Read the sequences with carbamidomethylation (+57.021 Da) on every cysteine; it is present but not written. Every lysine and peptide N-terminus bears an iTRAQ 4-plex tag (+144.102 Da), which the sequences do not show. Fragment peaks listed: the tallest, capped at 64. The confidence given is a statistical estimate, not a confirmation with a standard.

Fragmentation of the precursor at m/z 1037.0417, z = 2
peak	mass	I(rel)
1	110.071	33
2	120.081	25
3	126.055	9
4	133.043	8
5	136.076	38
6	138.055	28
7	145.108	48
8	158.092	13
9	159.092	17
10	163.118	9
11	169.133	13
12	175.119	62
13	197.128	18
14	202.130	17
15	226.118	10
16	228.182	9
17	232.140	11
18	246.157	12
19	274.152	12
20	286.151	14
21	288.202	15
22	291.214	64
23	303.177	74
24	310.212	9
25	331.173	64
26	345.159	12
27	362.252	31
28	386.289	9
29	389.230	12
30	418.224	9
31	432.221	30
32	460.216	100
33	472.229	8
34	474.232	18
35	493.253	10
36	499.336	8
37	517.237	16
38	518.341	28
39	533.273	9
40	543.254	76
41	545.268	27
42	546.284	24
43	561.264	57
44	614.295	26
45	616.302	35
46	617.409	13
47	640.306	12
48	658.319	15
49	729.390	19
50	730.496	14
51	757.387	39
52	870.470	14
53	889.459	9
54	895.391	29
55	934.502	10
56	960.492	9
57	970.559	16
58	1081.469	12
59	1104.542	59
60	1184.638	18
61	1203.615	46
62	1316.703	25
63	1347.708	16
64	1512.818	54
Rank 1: GEETPVIVGSALCALEQR [99%]
Elemental formula: C85[13C]3H149N24[15N]O30S
Precursor mass error: -0.3 ppm
Matched intensity: 59%
From protein: Elongation factor Tu, mitochondrial (Tufm, Q8BFR5)
Residues: 210-227
Protein's organism: Mus musculus
Neutral mass: 2072.069 Da
Order not fixed by the main ion series: G9-S10, L12-L15
Marked peaks: 133.043: immonium C(cam); 145.108: whole tag; 158.092: y(1)-NH3; 169.133: int. PV-CO; 175.119: y(1); 197.128: int. PV; 202.130: b(1); 286.151: y(2)-NH3; 303.177: y(2); 310.212: int. PVI; 331.173: b(2); 345.159: int. ALC; 432.221: y(3); 460.216: b(3); 533.273: a(4); 543.254: b(4)-H2O; 561.264: b(4); 640.306: b(5)-H2O; 658.319: b(5); 729.390: a(6); 757.387: b(6); 870.470: b(7); 889.459: y(7); 960.492: y(8); 1104.542: y(10); 1184.638: b(11); 1203.615: y(11); 1316.703: y(12); 1512.818: y(14)

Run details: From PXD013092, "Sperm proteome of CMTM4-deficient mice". Biological source: Mus musculus. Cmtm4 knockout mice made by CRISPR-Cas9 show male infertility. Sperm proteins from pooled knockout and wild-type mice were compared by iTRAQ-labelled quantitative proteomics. The sample: material: sperm; itraq mix: Cmtm4 knockout and wild type. Protein digestion was performed with trypsin. Mass spectrometer: Q Exactive.